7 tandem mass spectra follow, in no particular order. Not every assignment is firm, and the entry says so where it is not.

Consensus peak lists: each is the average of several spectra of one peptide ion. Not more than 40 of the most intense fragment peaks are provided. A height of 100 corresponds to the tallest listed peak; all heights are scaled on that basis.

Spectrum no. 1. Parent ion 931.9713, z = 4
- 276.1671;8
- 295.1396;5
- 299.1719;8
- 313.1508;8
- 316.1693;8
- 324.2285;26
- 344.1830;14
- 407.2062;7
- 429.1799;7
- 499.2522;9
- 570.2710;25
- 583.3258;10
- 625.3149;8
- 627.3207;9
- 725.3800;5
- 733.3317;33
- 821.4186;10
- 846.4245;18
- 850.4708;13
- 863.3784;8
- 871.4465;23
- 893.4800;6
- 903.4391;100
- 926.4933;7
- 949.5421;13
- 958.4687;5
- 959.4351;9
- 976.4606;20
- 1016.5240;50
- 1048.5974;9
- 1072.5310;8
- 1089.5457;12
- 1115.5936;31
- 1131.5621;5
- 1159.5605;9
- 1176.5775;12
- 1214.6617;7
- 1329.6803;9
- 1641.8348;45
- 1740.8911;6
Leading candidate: ALMMSTNNILSP[Oxidation]AN[Deamidated]GEPIIVPSQDVVLGLYYMTR [uncertain]; alternatively ALMMSTNNILSPAN[Deamidated]GEP[Oxidation]IIVPSQDVVLGLYYMTR [uncertain]
What each peak is for the first candidate:
- 276.1671;8 = y2
- 295.1396;5 = int. PSQ-H2O
- 299.1719;8 = ?
- 313.1508;8 = int. PSQ
- 316.1693;8 = b3
- 324.2285;26 = int. PII
- 344.1830;14 = ?
- 407.2062;7 = y3
- 429.1799;7 = ?
- 499.2522;9 = ?
- 570.2710;25 = y4
- 583.3258;10 = ?
- 625.3149;8 = ?
- 627.3207;9 = ?
- 725.3800;5 = ?
- 733.3317;33 = y5
- 821.4186;10 = y14++
- 846.4245;18 = y6
- 850.4708;13 = ?
- 863.3784;8 = b8
- 871.4465;23 = ?
- 893.4800;6 = ?
- 903.4391;100 = y7
- 926.4933;7 = ?
- 949.5421;13 = ?
- 958.4687;5 = ?
- 959.4351;9 = b9-NH3
- 976.4606;20 = b9
- 1016.5240;50 = y8
- 1048.5974;9 = ?
- 1072.5310;8 = ?
- 1089.5457;12 = b10
- 1115.5936;31 = y9
- 1131.5621;5 = ?
- 1159.5605;9 = b11-NH3
- 1176.5775;12 = b11
- 1214.6617;7 = y10
- 1329.6803;9 = y11
- 1641.8348;45 = y14
- 1740.8911;6 = y15

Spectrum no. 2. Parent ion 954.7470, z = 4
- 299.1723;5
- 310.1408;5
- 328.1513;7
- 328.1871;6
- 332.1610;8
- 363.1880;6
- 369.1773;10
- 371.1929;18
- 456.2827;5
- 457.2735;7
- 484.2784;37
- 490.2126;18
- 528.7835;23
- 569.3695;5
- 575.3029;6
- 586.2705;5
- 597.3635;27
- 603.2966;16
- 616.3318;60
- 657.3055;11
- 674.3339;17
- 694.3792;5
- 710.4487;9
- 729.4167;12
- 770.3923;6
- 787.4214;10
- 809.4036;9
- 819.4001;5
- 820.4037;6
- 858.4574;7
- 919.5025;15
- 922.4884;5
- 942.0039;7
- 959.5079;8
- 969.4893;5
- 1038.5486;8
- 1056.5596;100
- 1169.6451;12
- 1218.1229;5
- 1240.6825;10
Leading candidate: AIIDAILNGSLDNAETFTLPMFN[Deamidated]LAIPTELPGVDTK [uncertain]; alternatively AIIDAILN[Deamidated]GSLDNAETFTLPMFNLAIPTELPGVDTK [outside chance]; alternatively AIIDAILNGSLDN[Deamidated]AETFTLPMFNLAIPTELPGVDTK [outside chance]
What each peak is for the first candidate:
- 299.1723;5 = ?
- 310.1408;5 = int. PTE-H2O
- 328.1513;7 = int. PTE
- 328.1871;6 = ?
- 332.1610;8 = ?
- 363.1880;6 = y3
- 369.1773;10 = int. PGVD
- 371.1929;18 = ?
- 456.2827;5 = a5
- 457.2735;7 = ?
- 484.2784;37 = b5
- 490.2126;18 = ?
- 528.7835;23 = y10++
- 569.3695;5 = a6
- 575.3029;6 = ?
- 586.2705;5 = ?
- 597.3635;27 = b6
- 603.2966;16 = ?
- 616.3318;60 = y6
- 657.3055;11 = ?
- 674.3339;17 = ?
- 694.3792;5 = ?
- 710.4487;9 = b7
- 729.4167;12 = y7
- 770.3923;6 = ?
- 787.4214;10 = ?
- 809.4036;9 = ?
- 819.4001;5 = ?
- 820.4037;6 = ?
- 858.4574;7 = y8
- 919.5025;15 = ?
- 922.4884;5 = y17++
- 942.0039;7 = ?
- 959.5079;8 = y9
- 969.4893;5 = ?
- 1038.5486;8 = y10-H2O
- 1056.5596;100 = y10
- 1169.6451;12 = y11
- 1218.1229;5 = y22++
- 1240.6825;10 = y12

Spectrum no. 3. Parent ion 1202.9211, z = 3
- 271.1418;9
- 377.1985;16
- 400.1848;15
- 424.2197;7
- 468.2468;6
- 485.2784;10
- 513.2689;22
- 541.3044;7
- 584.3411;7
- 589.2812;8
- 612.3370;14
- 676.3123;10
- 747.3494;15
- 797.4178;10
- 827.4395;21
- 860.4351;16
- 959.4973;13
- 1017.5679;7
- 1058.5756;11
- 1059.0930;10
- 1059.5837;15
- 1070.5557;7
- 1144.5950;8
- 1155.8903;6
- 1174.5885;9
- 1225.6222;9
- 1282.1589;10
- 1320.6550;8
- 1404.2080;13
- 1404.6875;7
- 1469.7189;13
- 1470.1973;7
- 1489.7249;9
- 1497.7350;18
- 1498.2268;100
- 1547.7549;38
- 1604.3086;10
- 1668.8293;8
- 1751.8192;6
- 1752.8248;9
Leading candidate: AAGAELVGMEDLAEQIKKGEMN[Deamidated]FDVVIASPDAMR [secure]
What each peak is:
- 271.1418;9 = b4
- 377.1985;16 = y3
- 400.1848;15 = b5
- 424.2197;7 = ?
- 468.2468;6 = ?
- 485.2784;10 = a6
- 513.2689;22 = b6
- 541.3044;7 = ?
- 584.3411;7 = a7
- 589.2812;8 = y5
- 612.3370;14 = b7
- 676.3123;10 = y6
- 747.3494;15 = y7
- 797.4178;10 = ?
- 827.4395;21 = ?
- 860.4351;16 = y8
- 959.4973;13 = y9
- 1017.5679;7 = ?
- 1058.5756;11 = y10
- 1059.0930;10 = ?
- 1059.5837;15 = ?
- 1070.5557;7 = ?
- 1144.5950;8 = ?
- 1155.8903;6 = ?
- 1174.5885;9 = ?
- 1225.6222;9 = y22++
- 1282.1589;10 = y23++
- 1320.6550;8 = y12
- 1404.2080;13 = y25++
- 1404.6875;7 = y25++ 13C
- 1469.7189;13 = y26++
- 1470.1973;7 = y26++ 13C
- 1489.7249;9 = y27-NH3++
- 1497.7350;18 = ?
- 1498.2268;100 = y27++
- 1547.7549;38 = y28++
- 1604.3086;10 = y29++
- 1668.8293;8 = y30++
- 1751.8192;6 = ?
- 1752.8248;9 = y16

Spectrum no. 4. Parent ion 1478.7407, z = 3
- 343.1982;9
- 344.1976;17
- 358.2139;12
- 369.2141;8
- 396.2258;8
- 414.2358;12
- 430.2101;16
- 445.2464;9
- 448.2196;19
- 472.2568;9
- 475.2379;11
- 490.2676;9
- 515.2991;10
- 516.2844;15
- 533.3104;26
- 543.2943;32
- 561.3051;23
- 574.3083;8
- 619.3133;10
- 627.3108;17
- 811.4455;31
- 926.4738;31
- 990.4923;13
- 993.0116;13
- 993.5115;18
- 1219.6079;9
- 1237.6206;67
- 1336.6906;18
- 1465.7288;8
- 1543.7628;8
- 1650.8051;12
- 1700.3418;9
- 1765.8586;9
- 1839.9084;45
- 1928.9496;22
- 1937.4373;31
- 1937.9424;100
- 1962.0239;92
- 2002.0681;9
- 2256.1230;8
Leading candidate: AFATGLPVFMVNTNTWQTSLSLQSFNLEVPVDDHERIEK [probable]
What each peak is:
- 343.1982;9 = int. ATGL
- 344.1976;17 = int. PVF
- 358.2139;12 = ?
- 369.2141;8 = int. TGLP
- 396.2258;8 = ?
- 414.2358;12 = ?
- 430.2101;16 = b5-H2O
- 445.2464;9 = ?
- 448.2196;19 = b5
- 472.2568;9 = ?
- 475.2379;11 = int. PVFM
- 490.2676;9 = ?
- 515.2991;10 = ?
- 516.2844;15 = ?
- 533.3104;26 = a6
- 543.2943;32 = b6-H2O
- 561.3051;23 = b6
- 574.3083;8 = int. PVFMV
- 619.3133;10 = y10++
- 627.3108;17 = ?
- 811.4455;31 = y6
- 926.4738;31 = y7
- 990.4923;13 = ?
- 993.0116;13 = ?
- 993.5115;18 = ?
- 1219.6079;9 = y10-H2O
- 1237.6206;67 = y10
- 1336.6906;18 = y11
- 1465.7288;8 = y12
- 1543.7628;8 = ?
- 1650.8051;12 = y28++
- 1700.3418;9 = y29++
- 1765.8586;9 = y30++
- 1839.9084;45 = y15
- 1928.9496;22 = y33-NH3++
- 1937.4373;31 = y33++
- 1937.9424;100 = y33++ 13C
- 1962.0239;92 = ?
- 2002.0681;9 = ?
- 2256.1230;8 = ?

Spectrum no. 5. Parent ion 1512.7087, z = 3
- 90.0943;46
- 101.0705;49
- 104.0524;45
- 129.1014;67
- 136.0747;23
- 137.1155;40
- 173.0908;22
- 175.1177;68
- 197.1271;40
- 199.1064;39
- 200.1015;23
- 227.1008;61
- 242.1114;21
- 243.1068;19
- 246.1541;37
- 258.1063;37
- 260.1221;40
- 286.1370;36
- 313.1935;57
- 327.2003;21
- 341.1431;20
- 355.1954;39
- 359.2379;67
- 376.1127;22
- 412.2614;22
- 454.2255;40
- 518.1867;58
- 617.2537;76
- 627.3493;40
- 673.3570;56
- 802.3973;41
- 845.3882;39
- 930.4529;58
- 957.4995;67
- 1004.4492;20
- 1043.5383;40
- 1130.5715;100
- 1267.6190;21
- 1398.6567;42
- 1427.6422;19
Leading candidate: AAMEDVLKVQDQN[Deamidated]QIPELN[Deamidated]VYQC[Carbamidomethyl]GTYQMHSLQEAQDIAR [probable]
What each peak is:
- 90.0943;46 = ?
- 101.0705;49 = immonium Q
- 104.0524;45 = immonium M
- 129.1014;67 = ?
- 136.0747;23 = immonium Y
- 137.1155;40 = ?
- 173.0908;22 = ?
- 175.1177;68 = y1
- 197.1271;40 = ?
- 199.1064;39 = int. PE-CO
- 200.1015;23 = int. AQ
- 227.1008;61 = int. PE
- 242.1114;21 = ?
- 243.1068;19 = ?
- 246.1541;37 = y2
- 258.1063;37 = int. QE
- 260.1221;40 = ?
- 286.1370;36 = ?
- 313.1935;57 = ?
- 327.2003;21 = ?
- 341.1431;20 = ?
- 355.1954;39 = ?
- 359.2379;67 = y3
- 376.1127;22 = int. MED
- 412.2614;22 = ?
- 454.2255;40 = int. N[Deamidated]QIP
- 518.1867;58 = b5
- 617.2537;76 = b6
- 627.3493;40 = ?
- 673.3570;56 = y6
- 802.3973;41 = y7
- 845.3882;39 = y14++
- 930.4529;58 = y8
- 957.4995;67 = b9
- 1004.4492;20 = y17++
- 1043.5383;40 = y9
- 1130.5715;100 = y10
- 1267.6190;21 = y11
- 1398.6567;42 = y12
- 1427.6422;19 = ?

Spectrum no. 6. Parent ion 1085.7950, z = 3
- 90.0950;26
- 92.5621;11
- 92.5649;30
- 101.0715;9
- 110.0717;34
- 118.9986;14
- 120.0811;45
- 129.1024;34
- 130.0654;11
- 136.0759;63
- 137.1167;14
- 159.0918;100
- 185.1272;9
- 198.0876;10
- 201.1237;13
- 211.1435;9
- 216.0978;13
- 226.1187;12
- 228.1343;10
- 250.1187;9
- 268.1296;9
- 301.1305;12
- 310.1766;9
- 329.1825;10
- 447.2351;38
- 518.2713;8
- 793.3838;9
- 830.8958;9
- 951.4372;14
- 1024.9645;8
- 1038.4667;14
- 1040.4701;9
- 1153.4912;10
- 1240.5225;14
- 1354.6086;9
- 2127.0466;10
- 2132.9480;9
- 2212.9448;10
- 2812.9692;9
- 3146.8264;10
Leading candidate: AGWCADYN[Deamidated]EPTSFLNTMLSN[Deamidated]SSMNTAHYK [uncertain]; alternatively AGWCADYNEPTSFLN[Deamidated]TMLSN[Deamidated]SSMNTAHYK [uncertain]
What each peak is for the first candidate:
- 90.0950;26 = ?
- 92.5621;11 = ?
- 92.5649;30 = ?
- 101.0715;9 = a2
- 110.0717;34 = immonium H
- 118.9986;14 = ?
- 120.0811;45 = immonium F
- 129.1024;34 = y1-H2O
- 130.0654;11 = ?
- 136.0759;63 = immonium Y
- 137.1167;14 = ?
- 159.0918;100 = immonium W
- 185.1272;9 = ?
- 198.0876;10 = int. NT-H2O
- 201.1237;13 = int. LS
- 211.1435;9 = ?
- 216.0978;13 = int. NT
- 226.1187;12 = ?
- 228.1343;10 = int. LN
- 250.1187;9 = ?
- 268.1296;9 = ?
- 301.1305;12 = int. HY
- 310.1766;9 = y2
- 329.1825;10 = int. LNT
- 447.2351;38 = y3
- 518.2713;8 = y4
- 793.3838;9 = ?
- 830.8958;9 = ?
- 951.4372;14 = y8
- 1024.9645;8 = ?
- 1038.4667;14 = y9
- 1040.4701;9 = ?
- 1153.4912;10 = y10
- 1240.5225;14 = y11
- 1354.6086;9 = ?
- 2127.0466;10 = ?
- 2132.9480;9 = ?
- 2212.9448;10 = ?
- 2812.9692;9 = ?
- 3146.8264;10 = ?

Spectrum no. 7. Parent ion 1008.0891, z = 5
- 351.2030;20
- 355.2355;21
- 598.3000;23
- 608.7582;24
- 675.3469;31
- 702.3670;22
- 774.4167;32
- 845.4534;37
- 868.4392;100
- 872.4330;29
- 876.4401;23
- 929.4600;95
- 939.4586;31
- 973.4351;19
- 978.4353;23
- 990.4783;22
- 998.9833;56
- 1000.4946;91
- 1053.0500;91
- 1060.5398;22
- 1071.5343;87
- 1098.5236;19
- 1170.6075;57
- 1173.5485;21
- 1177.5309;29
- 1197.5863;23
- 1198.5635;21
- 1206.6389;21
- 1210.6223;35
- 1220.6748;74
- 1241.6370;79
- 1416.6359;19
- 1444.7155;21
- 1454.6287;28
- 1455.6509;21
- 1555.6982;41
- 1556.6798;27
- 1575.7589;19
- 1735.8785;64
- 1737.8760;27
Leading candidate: AAPAASFPVMQQAYAAPM[Oxidation]M[Oxidation]QQPAQSNAAAPATVPSMEAPAAAEISGHIVR [uncertain]
What each peak is:
- 351.2030;20 = ?
- 355.2355;21 = ?
- 598.3000;23 = b7-H2O
- 608.7582;24 = ?
- 675.3469;31 = ?
- 702.3670;22 = y14-NH3++
- 774.4167;32 = ?
- 845.4534;37 = ?
- 868.4392;100 = y17++
- 872.4330;29 = ?
- 876.4401;23 = ?
- 929.4600;95 = ?
- 939.4586;31 = ?
- 973.4351;19 = ?
- 978.4353;23 = ?
- 990.4783;22 = ?
- 998.9833;56 = ?
- 1000.4946;91 = ?
- 1053.0500;91 = ?
- 1060.5398;22 = ?
- 1071.5343;87 = b11
- 1098.5236;19 = ?
- 1170.6075;57 = ?
- 1173.5485;21 = ?
- 1177.5309;29 = ?
- 1197.5863;23 = ?
- 1198.5635;21 = ?
- 1206.6389;21 = ?
- 1210.6223;35 = ?
- 1220.6748;74 = y12
- 1241.6370;79 = ?
- 1416.6359;19 = ?
- 1444.7155;21 = ?
- 1454.6287;28 = ?
- 1455.6509;21 = ?
- 1555.6982;41 = ?
- 1556.6798;27 = ?
- 1575.7589;19 = b16
- 1735.8785;64 = y17
- 1737.8760;27 = ?

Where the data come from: The sample under study is from Escherichia coli. Fragmentation mode: HCD.